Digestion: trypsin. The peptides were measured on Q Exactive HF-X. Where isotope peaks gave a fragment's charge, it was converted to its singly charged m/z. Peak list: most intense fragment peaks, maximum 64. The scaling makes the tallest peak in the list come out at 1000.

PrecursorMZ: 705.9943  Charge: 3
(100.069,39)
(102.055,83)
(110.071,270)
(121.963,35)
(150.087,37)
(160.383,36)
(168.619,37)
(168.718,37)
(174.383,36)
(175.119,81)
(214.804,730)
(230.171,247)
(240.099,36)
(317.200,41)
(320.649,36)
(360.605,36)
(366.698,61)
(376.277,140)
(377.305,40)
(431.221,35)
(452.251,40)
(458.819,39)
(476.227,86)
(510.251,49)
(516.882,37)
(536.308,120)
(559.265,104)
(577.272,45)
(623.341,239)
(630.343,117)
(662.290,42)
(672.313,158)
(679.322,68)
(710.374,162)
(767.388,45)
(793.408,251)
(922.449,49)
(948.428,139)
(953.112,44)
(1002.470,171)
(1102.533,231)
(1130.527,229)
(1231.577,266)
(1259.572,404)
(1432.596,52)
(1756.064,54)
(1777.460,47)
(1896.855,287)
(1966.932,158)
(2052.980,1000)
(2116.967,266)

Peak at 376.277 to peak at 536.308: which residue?
The step is 160.031; cysteine (C) with carbamidomethylation has residue mass 160.031 and matches it.

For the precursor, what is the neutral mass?
2114.961 Da; that is (m/z − 1.00728) times 3.

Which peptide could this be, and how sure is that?
(tmt)-ERDEENQEM(ox)SSC(cam)K(tmt)
ID confidence: very strong

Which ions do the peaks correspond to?
y1 +K(tmt)	376.28
y2 +C(cam)	536.31
y3 +S	623.34
y4 +S	710.37
b3 +(tmt)-ERD	630.34
b6 +EEN	1002.47
b7 +Q	1130.53
b8 +E	1259.57
y5-CH4SO	793.41
y6-CH4SO	922.45
a7	1102.53
a8	1231.58
imm(E)	102.06
intact tag	230.17

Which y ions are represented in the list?
y1, y2, y3 and y4.

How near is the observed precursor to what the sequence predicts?
The theoretical m/z is 705.9944, which gives an error of -0.2 ppm.

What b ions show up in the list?
b3, b6, b7 and b8.

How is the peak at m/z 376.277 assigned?
At m/z 376.277: y1, corresponding to the last residue (K), charge 1+.